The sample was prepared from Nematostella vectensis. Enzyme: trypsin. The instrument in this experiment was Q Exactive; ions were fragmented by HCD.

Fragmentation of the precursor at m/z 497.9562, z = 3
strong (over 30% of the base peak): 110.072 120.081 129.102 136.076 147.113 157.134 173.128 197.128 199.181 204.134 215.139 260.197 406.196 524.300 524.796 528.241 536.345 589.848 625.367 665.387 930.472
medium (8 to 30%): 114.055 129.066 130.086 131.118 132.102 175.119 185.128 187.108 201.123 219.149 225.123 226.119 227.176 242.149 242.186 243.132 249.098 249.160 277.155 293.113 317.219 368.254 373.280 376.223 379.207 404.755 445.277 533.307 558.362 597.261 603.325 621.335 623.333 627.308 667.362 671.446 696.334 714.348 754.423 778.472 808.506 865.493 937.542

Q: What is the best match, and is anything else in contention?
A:
1. ELALQEHLLQLGK (0.99)

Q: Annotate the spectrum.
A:
110.072	H immonium
129.102	y1-H2O
130.086	y1-NH3
147.113	y1
187.108	y2-NH3
204.134	y2
215.139	a2
225.123	b2-H2O
243.132	b2
317.219	y3
404.755	y7++
445.277	y4
524.300	b9++
524.796	y9-NH3++
533.307	y9++
558.362	y5
589.848	y10++
625.367	y11++
671.446	y6
808.506	y7
937.542	y8

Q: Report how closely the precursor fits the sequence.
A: Error in ppm: +0.7 (calculated m/z 497.9558).